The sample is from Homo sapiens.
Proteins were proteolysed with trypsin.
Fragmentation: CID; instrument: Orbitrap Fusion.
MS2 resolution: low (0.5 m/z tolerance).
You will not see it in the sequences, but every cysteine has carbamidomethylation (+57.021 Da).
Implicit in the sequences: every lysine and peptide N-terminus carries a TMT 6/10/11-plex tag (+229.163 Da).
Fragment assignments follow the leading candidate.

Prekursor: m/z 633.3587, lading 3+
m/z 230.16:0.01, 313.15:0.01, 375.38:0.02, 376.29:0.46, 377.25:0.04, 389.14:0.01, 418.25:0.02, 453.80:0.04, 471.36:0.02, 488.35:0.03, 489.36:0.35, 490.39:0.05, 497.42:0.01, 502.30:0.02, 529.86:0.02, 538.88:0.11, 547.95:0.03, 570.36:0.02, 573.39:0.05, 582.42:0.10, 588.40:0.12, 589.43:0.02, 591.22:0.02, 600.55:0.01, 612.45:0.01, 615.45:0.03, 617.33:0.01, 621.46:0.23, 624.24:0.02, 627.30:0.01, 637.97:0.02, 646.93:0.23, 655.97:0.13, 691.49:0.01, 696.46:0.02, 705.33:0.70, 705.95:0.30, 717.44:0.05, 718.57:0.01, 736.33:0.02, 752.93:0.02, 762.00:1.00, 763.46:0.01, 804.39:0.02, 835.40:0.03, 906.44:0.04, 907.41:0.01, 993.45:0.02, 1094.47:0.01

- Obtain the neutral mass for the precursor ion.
  1897.054 Da, which is the difference m/z − 1.00728 multiplied by 3.

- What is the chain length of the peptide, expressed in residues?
  Its length is 14 residues.

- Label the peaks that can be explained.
  y1 376.29 | y2 489.36 | y3 588.40 | y4 717.44 | y5 804.39 | b5 736.33 | b6 835.40 | b7 906.44 | b8 993.45 | b9^2+ 547.95 | b11^2+ 655.97 | b12^2+ 705.33 | b13^2+ 762.00 | b9-H2O^2+ 538.88 | b11-H2O^2+ 646.93 | b12-H2O^2+ 696.46 | y1 isotope 377.25 | y2 isotope 490.39 | y3 isotope 589.43 | y4 isotope 718.57 | b7 isotope 907.41

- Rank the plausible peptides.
  YAGSQVASTSEVLK (99%)